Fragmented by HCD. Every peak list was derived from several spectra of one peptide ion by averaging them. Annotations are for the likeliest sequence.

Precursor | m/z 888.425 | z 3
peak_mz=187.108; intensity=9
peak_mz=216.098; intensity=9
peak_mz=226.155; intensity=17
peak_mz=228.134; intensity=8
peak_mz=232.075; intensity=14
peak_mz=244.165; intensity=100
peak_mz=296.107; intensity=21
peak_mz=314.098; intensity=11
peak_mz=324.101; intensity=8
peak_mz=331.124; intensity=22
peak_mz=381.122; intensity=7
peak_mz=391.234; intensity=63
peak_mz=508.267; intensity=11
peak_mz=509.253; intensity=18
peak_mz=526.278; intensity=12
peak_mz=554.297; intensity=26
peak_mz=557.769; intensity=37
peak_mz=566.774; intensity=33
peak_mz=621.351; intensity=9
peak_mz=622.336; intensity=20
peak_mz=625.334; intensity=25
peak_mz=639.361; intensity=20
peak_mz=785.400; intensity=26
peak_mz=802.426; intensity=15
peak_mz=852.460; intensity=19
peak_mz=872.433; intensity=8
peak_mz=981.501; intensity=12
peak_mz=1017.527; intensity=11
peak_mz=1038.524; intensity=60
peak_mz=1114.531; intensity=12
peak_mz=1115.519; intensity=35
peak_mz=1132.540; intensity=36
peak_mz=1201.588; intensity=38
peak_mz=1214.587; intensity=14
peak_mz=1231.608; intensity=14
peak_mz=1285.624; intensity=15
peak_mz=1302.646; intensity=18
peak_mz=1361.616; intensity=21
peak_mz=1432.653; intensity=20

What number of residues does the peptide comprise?
Its length is 22 residues.

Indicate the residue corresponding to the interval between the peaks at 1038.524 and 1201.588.
Observed difference: 163.064. Matching residue: tyrosine (Y). Residue mass: 163.063.

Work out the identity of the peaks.
216.098 → internal-SQ
226.155 → y2-H2O
228.134 → internal-NL
232.075 → internal-AC[+57.0215]
244.165 → y2
296.107 → internal-C[+57.0215]Y-CO
324.101 → internal-C[+57.0215]Y
331.124 → internal-SQD
381.122 → internal-C[+57.0215]YG
391.234 → y3
508.267 → b4-H2O
526.278 → b4
554.297 → y4
557.769 → b9-H2O++
566.774 → b9++
621.351 → b5-H2O
622.336 → b5-NH3
625.334 → y5
639.361 → b5
785.400 → b6-NH3
802.426 → b6
852.460 → y7
872.433 → b7-NH3
981.501 → y8
1038.524 → y9
1114.531 → b9-H2O
1115.519 → b9-NH3
1132.540 → b9
1201.588 → y10
1214.587 → b10-NH3
1231.608 → b10
1285.624 → b11-NH3
1302.646 → b11
1361.616 → y11
1432.653 → y12

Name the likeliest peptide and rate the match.
QFLHIYSQDVAC[+57.0215]YGENLAYFPK
Certainty: firm

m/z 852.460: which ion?
That's y7 at m/z 852.460, in other words the last 7 residues (NLAYFPK), charge 1+.

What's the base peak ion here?
For m/z 244.165, the assignment is y2: the last 2 residues (PK), charge 1+.

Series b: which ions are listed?
b4, b5, b6, b9, b10 and b11.

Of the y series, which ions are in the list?
y2, y3, y4, y5, y7, y8, y9, y10, y11 and y12.